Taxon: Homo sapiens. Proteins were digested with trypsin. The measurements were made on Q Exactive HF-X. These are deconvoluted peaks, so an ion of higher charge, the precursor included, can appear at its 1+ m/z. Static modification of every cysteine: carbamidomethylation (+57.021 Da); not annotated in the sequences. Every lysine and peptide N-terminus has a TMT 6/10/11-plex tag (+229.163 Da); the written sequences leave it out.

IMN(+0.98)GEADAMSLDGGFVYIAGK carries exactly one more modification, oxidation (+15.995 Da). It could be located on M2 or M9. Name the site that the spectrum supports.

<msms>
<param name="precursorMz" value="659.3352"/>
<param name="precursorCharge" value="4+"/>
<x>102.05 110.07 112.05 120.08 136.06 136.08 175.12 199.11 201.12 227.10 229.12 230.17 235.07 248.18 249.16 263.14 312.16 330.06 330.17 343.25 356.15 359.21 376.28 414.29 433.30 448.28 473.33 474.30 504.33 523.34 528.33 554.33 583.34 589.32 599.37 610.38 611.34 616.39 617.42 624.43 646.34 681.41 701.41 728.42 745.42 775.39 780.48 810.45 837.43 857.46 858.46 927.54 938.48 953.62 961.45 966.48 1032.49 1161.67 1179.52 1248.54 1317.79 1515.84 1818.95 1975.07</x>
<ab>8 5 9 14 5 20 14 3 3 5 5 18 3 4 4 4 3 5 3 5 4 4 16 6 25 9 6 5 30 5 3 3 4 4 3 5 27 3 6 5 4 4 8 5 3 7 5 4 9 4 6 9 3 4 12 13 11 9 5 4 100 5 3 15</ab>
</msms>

The modification lies on M9, hence IMN(+0.98)GEADAM(+15.99)SLDGGFVYIAGK. When tested against y14++ at 837.43, b7+ at 961.45 and b8+ at 1032.49, the placement at M9 holds and the placement at M2 does not.

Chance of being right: 99%
Ions assigned:
m/z 376.28: y1+
m/z 433.30: y2+
m/z 504.33: y3+
m/z 617.42: y4+
m/z 780.48: y5+
m/z 837.43: y14++
m/z 343.25: b1+
m/z 474.30: b2+
m/z 589.32: b3+
m/z 646.34: b4+
m/z 775.39: b5+
m/z 961.45: b7+
m/z 1032.49: b8+
m/z 1179.52: b9+
m/z 1248.54: b10-H2O+
m/z 102.05: immonium E
m/z 120.08: immonium F
m/z 136.08: immonium Y
m/z 230.17: cleaved tag